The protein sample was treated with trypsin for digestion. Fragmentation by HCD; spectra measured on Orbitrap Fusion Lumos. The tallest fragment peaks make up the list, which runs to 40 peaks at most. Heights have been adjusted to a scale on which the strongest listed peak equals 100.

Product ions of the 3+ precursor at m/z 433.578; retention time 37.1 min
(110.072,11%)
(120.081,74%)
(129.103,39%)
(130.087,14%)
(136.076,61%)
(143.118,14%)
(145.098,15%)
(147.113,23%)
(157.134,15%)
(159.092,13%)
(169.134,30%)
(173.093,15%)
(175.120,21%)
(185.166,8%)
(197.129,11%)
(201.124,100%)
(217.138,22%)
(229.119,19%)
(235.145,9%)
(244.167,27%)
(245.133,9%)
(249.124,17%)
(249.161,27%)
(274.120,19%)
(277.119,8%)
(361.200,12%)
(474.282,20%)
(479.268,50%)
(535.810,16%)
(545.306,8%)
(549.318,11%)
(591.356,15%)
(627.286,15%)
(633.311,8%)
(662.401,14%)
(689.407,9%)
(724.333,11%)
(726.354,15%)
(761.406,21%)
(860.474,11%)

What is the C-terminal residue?
Lysine, i.e. K.

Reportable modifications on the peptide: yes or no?
Negative.

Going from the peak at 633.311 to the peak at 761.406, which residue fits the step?
The gap is 128.095, which matches lysine (K), residue mass 128.095.

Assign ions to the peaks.
147.113 y1
633.311 y5
761.406 y6
860.474 y7
479.268 y8^2
535.810 y9^2
229.119 b2
129.103 y1-H2O
130.087 y1-NH3
201.124 a2

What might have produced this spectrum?
- DILPVKDELEK - 99%

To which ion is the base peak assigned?
The ion observed at m/z 201.124 is a2. It represents the first 2 residues (DI), charge 1+, minus CO.